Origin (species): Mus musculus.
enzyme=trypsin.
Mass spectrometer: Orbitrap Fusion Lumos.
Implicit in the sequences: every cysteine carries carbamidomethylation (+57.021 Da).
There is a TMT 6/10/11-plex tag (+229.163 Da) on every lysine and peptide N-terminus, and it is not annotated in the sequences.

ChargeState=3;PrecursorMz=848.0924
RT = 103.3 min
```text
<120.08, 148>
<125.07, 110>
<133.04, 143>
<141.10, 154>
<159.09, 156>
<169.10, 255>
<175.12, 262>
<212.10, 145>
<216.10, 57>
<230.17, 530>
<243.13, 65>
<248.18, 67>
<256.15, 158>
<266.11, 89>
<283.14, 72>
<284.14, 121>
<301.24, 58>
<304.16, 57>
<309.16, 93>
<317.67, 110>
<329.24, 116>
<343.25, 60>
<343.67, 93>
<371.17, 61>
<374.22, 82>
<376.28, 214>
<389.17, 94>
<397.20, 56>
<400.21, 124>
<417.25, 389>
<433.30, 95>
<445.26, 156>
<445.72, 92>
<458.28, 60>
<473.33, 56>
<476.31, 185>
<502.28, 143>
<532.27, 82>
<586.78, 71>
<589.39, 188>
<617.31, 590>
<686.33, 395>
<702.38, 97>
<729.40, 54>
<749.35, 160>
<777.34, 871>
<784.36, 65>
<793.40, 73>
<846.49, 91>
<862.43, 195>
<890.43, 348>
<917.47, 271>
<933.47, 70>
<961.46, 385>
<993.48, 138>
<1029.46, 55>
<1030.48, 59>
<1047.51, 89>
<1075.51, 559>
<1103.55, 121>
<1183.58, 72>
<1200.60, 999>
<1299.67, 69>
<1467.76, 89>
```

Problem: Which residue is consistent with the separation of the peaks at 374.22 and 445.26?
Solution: For a gap of 71.04, the match is alanine (A), with residue mass 71.04.

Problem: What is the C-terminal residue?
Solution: Arginine (R)

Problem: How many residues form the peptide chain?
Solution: It contains 22 residues.

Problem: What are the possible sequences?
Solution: GSAGDCLANPAVPWSQGIDIER
Match confidence: high, 99%
Could also be: -

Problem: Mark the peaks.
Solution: 1200.60 = y10; 777.34 = b6; 617.31 = b5; 1075.51 = b9; 230.17 = cleaved tag; 417.25 = y3; 961.46 = b8; 890.43 = b7; 917.47 = y8; 175.12 = y1; 169.10 = int PA; 862.43 = a7; 749.35 = a6; 256.15 = int PW-CO; 445.26 = b3; 159.09 = imm. W; 141.10 = int PA-CO; 212.10 = int NP; 133.04 = imm. C(cam); 502.28 = b4; 1103.55 = y9; 284.14 = int PW; 702.38 = y6; 1467.76 = y13; 1047.51 = a9; 374.22 = b2; 532.27 = y4; 283.14 = int ANP; 1183.58 = y10-NH3; 933.47 = a8; 1299.67 = y11; 243.13 = int IE; 371.17 = int PWS; 216.10 = int SQ; 304.16 = y2

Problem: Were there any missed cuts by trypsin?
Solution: No, none.

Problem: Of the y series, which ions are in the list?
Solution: y1, y2, y3, y4, y6, y8, y9, y10, y11 and y13.